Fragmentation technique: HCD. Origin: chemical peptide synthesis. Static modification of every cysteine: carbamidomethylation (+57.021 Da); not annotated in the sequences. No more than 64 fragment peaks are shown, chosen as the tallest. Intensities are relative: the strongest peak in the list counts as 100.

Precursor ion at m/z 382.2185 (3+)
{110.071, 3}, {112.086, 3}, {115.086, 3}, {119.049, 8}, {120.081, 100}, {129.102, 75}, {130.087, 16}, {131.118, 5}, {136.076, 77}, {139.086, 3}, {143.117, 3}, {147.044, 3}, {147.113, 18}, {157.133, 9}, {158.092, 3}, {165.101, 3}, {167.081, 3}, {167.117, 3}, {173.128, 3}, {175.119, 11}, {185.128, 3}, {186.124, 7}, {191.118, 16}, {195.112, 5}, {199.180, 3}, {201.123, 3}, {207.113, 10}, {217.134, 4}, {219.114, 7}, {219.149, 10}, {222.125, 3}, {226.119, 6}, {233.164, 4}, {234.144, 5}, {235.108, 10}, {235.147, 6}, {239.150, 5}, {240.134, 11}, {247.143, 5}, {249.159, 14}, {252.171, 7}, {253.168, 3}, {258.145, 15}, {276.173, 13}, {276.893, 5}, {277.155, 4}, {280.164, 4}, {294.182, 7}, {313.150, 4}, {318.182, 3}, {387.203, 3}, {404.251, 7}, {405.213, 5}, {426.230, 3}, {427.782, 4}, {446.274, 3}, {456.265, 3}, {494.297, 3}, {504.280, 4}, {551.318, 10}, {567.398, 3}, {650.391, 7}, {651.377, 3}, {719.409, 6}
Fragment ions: 147.113 (y1 +K) | 404.251 (y3 +KE) | 551.318 (y4 +F) | 650.391 (y5 +V) | 277.155 (b2 +YI) | 129.102 (y1-H2O) | 130.087 (y1-NH3) | 258.145 (y2-H2O) | 249.159 (a2) | 157.133 (int(IA-CO)) | 185.128 (int(IA)) | 191.118 (int(AF-CO)) | 219.114 (int(AF)) | 219.149 (int(FV-CO)) | 247.143 (int(FV)) | 276.173 (int(FK)) | 318.182 (int(AFV)) | 387.203 (int(FKE-H2O)) | 405.213 (int(FKE)) | 504.280 (int(VFKE)) | 120.081 (Imm-F) | 136.076 (Imm-Y)
Top candidate: YIAFVFKEK - 98%
Theoretical neutral mass: 1143.6328 Da | Error: +0.7 ppm | Bonds covered: 5 of 8 | Order not shown by the fragments: Y1-I2, A3-F4, K7-E8